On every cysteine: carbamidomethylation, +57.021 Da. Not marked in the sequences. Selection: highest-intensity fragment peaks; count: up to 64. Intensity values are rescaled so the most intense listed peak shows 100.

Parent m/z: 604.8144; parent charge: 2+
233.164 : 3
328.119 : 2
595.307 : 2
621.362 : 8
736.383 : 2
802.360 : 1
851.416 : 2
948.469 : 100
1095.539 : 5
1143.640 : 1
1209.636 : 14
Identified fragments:
621.36 y4
736.38 y5 +D
851.42 y6 +D
948.47 y7 +P
1095.54 y8 +F
233.16 a2
802.36 internal PDDPYK[hydroxyisobutyryl]
Peptide call: LFPDDPYK[hydroxyisobutyryl]K (85%)
PTMs: hydroxyisobutyrylation on K8; Chemical formula: C58H85N11O17; Explained intensity: 87%; Bonds covered: 5 of 8; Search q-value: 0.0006; Protein: Glutathione S-transferase omega-1 (Gsto1, O09131); Protein positions: 102-110; Residues whose order the peaks leave open: P6-K9

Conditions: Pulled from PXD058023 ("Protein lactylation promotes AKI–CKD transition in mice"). This sample is of Mus musculus origin. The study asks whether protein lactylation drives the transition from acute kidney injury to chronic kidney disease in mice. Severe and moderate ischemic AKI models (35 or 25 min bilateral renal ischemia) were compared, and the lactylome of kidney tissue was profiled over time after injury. Conditions of this sample: material: kidney. Digest: trypsin. MS used: timsTOF Pro. Peaks come from MaxQuant's processed lists, in which most multiply charged fragments are given as 1+.